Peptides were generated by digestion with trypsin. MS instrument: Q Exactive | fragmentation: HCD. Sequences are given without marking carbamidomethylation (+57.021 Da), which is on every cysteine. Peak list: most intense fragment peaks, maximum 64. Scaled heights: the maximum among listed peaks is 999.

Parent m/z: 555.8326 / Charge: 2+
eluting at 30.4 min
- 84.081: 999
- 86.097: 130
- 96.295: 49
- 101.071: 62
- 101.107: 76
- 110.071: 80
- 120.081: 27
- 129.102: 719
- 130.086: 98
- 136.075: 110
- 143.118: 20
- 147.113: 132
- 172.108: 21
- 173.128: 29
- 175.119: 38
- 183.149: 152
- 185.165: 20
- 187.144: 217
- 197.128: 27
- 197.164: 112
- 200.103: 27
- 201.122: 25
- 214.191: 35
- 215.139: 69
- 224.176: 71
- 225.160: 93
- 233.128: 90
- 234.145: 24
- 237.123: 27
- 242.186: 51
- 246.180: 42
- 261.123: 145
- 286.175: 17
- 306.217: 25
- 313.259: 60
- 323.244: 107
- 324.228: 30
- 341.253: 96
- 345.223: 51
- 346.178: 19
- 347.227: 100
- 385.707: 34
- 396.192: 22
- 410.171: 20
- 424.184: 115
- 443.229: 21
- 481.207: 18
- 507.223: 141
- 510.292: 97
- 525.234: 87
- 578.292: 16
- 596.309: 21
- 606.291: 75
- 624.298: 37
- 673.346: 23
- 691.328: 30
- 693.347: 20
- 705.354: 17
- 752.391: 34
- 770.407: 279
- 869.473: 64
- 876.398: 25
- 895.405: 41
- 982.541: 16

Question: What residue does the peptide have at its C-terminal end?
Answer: Lysine [K].

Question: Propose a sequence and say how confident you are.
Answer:
* KLVPYYTVK - 99%

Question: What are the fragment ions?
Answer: {"y1 +K": 147.113, "y2 +V": 246.180, "y3 +T": 347.227, "y4 +Y": 510.292, "y5 +Y": 673.346, "y6 +P": 770.407, "y6^2": 385.707, "y7 +V": 869.473, "b2 +KL": 242.186, "b3 +V": 341.253, "y1-H2O": 129.102, "y1-NH3": 130.086, "y6-H2O": 752.391, "b2-H2O": 224.176, "b2-NH3": 225.160, "b3-H2O": 323.244, "b3-NH3": 324.228, "a1": 101.107, "a2": 214.191, "a3": 313.259, "internal PYY": 424.184, "internal PYYT": 525.234, "internal PYYTV": 624.298, "K-NH3 immonium": 84.081, "L/I immonium": 86.097, "Y immonium": 136.075}